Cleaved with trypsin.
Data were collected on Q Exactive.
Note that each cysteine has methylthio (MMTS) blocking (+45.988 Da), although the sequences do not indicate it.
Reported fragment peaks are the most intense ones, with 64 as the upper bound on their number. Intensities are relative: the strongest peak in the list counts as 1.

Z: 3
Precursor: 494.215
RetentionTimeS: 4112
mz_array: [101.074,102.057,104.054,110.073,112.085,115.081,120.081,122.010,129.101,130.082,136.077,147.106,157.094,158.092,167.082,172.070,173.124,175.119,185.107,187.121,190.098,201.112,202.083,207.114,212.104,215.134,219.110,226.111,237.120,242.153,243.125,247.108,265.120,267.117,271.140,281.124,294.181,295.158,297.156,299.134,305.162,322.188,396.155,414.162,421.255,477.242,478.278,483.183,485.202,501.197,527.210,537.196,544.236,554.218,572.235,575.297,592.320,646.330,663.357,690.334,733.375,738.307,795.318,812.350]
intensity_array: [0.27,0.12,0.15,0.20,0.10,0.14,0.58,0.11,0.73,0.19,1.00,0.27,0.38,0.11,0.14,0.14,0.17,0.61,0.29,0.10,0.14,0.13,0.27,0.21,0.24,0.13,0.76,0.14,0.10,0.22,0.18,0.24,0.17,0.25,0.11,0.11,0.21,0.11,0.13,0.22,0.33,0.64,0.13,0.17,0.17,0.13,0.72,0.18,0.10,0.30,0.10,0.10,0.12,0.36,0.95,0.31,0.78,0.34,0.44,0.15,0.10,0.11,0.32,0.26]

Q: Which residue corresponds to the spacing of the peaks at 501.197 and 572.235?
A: Gap 71.038: alanine (A), residue mass 71.037.

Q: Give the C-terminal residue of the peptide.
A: Arginine, written R.

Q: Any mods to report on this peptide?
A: Modifications to report: none.

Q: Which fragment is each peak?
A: 175.12 is y(1)+; 322.19 is y(2)+; 421.26 is y(3)+; 478.28 is y(4)+; 592.32 is y(5)+; 663.36 is y(6)+; 812.35 is y(7)+; 299.13 is b(3)+; 501.20 is b(5)+; 572.24 is b(6)+; 158.09 is y(1)-NH3+; 305.16 is y(2)-NH3+; 575.30 is y(5)-NH3+; 646.33 is y(6)-NH3+; 795.32 is y(7)-NH3+; 167.08 is b(2)-H2O+; 281.12 is b(3)-H2O+; 483.18 is b(5)-H2O+; 554.22 is b(6)-H2O+; 157.09 is a(2)+; 271.14 is a(3)+; 544.24 is a(6)+; 172.07 is int NG; 202.08 is int NS; 212.10 is int PN; 414.16 is int PNSD; 485.20 is int PNSDA; 112.09 is Imm-R-NH3; 120.08 is Imm-F

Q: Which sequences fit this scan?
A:
1) SPNSDAPCANGVFR (99%)

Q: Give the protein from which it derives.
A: Serine protease inhibitor 1 (P58514), residues 69 to 82; it is shared, with other genes numbering 7.

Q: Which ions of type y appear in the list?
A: y1, y2, y3, y4, y5, y6 and y7.